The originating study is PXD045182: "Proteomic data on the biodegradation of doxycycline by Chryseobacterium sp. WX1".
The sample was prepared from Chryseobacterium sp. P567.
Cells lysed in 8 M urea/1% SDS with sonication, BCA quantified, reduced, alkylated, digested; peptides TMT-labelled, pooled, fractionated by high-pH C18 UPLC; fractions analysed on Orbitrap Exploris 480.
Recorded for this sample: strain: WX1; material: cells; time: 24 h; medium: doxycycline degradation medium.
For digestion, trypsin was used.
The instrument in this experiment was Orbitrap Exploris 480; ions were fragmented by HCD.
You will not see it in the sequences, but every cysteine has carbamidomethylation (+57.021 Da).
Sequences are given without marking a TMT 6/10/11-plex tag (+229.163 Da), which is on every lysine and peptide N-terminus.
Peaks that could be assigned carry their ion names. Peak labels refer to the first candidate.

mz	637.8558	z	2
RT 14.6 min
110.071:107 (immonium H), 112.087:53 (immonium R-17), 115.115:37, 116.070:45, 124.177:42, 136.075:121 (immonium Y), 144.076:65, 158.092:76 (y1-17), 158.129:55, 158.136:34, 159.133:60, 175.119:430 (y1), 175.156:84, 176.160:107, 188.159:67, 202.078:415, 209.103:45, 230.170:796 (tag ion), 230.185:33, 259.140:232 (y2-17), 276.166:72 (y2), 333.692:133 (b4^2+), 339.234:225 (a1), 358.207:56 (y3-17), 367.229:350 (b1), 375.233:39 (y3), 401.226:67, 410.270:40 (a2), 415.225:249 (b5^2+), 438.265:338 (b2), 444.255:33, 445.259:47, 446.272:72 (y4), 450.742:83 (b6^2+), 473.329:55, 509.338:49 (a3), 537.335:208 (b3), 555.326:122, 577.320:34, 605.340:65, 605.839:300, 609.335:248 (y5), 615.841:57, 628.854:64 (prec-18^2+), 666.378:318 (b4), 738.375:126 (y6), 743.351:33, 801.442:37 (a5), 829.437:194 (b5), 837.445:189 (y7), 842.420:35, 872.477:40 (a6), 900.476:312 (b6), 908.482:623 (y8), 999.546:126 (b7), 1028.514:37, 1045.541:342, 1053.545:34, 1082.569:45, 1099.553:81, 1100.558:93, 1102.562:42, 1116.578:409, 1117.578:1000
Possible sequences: {"HAVEYAVTR": "99%"}
Chemical formula: C54[13C]4H92N15[15N]O16
Theoretical neutral mass: 1273.6982 Da
Error: -0.9 ppm
Bonds covered: 8 of 8
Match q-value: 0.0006
Precursor neutral mass: 1273.697 Da